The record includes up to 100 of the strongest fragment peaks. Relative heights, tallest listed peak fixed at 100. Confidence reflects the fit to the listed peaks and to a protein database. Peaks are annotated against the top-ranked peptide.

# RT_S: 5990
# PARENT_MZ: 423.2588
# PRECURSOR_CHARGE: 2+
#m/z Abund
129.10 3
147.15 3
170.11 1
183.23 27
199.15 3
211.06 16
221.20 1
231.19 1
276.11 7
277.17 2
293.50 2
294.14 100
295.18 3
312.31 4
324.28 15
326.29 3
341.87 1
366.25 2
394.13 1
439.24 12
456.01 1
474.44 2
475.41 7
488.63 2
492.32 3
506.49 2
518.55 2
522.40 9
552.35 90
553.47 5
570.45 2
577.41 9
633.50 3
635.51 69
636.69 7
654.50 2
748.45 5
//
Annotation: y1+ +K (147.15), y2+ +F (294.14), y4+ +LD (522.40), y5+ +L (635.51), y6+ +I (748.45), b2+ +PI (211.06), b3+ +L (324.28), b5+ +LD (552.35), y1-H2O+ (129.10), y2-H2O+ (276.11), a2+ (183.23), b5+ M+1 (553.47), y5+ M+1 (636.69)
Proposed sequence: PILLDFK (confident, 98%)
PTMs: none | Molecular formula: C42H68N8O10 | Theoretical neutral mass: 844.5058 Da | Intensity explained: 83% | Cleavages seen: 5 of 6 | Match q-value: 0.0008 | Protein match: Heparin cofactor 2 (SERPIND1, P05546) | Location: 231-237 | Protein's organism: Homo sapiens | Observed mass: 844.503 Da

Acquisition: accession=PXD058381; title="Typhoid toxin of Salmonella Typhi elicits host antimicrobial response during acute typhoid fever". The sample comes from Homo sapiens. Experimental condition: material: blood plasma, immunodepleted of 14 abundant proteins. The proteins had been digested by trypsin. The measurements used LTQ Orbitrap Elite as the mass spectrometer and CID for fragmentation. Fragment m/z values are accurate only to about 0.5.